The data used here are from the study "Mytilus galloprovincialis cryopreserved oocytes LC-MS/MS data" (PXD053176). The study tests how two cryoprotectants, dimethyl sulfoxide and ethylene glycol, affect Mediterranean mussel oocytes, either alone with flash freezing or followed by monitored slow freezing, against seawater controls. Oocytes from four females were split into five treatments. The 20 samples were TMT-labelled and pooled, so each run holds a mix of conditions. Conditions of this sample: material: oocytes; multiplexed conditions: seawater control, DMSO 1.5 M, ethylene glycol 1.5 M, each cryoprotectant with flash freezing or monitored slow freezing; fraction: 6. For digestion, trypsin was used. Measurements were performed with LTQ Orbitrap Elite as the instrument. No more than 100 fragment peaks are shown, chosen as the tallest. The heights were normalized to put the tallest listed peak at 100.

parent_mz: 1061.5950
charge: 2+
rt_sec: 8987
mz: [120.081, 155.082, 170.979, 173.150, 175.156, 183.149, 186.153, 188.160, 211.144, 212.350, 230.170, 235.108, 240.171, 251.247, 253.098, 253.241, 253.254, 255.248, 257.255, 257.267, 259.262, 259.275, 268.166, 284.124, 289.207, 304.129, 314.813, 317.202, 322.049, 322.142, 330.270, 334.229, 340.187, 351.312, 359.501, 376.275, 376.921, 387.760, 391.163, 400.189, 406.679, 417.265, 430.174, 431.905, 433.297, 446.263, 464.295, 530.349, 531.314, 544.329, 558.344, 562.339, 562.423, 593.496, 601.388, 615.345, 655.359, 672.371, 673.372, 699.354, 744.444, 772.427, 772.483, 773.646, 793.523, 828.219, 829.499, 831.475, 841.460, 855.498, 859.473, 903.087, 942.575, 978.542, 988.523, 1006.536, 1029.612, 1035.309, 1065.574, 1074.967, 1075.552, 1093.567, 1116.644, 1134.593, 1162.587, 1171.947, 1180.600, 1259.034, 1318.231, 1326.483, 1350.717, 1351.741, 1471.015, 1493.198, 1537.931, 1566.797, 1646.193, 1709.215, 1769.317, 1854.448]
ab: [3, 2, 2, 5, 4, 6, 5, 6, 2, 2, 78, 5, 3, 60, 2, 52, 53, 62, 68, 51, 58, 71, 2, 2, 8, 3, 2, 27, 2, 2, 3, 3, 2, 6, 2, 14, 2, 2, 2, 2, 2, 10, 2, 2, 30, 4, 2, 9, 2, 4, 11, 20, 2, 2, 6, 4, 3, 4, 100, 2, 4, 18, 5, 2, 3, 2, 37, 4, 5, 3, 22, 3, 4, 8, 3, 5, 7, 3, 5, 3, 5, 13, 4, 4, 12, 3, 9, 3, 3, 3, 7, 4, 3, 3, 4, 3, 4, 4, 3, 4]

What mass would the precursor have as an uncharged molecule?
(m/z − 1.00728) × 2 = 2121.175 Da.

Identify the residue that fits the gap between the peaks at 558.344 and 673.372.
Here the gap is 115.028, a match for aspartate (D) with its residue mass of 115.027.

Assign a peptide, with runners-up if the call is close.
[TMT6plex]-SQLDVSFSSLGPIEGK[TMT6plex], probability 0.99

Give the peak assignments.
120.081 F immonium
230.170 tag ion
268.166 int LGP
289.207 a1
304.129 int SFS-H2O
317.202 b1
322.142 int SFS
340.187 int PIE
376.275 y1
417.265 a2
433.297 y2
530.349 a3
544.329 y3-H2O
558.344 b3
562.339 y3
655.359 b4-H2O
673.372 b4
772.483 y5
829.499 y6
831.475 a6
841.460 b6-H2O
859.473 b6
942.575 y7
978.542 a7
988.523 b7-H2O
1006.536 b7
1029.612 y8
1065.574 a8
1075.552 b8-H2O
1093.567 b8
1116.644 y9
1162.587 b9-H2O
1180.600 b9
1350.717 b11

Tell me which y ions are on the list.
y1, y2, y3, y5, y6, y7, y8 and y9.

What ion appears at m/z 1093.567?
Ion b8 is the peak at m/z 1093.567: the first 8 residues (SQLDVSFS), charge 1+.

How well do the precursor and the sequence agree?
The calculated value is m/z 1061.5934, and the resulting error is +1.5 ppm.

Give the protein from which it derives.
Vitellinogen open beta-sheet domain-containing protein (MGAL_10B011716, A0A8B6HL13), residues 1739 to 1754; the same sequence is also encoded elsewhere (other genes: 1).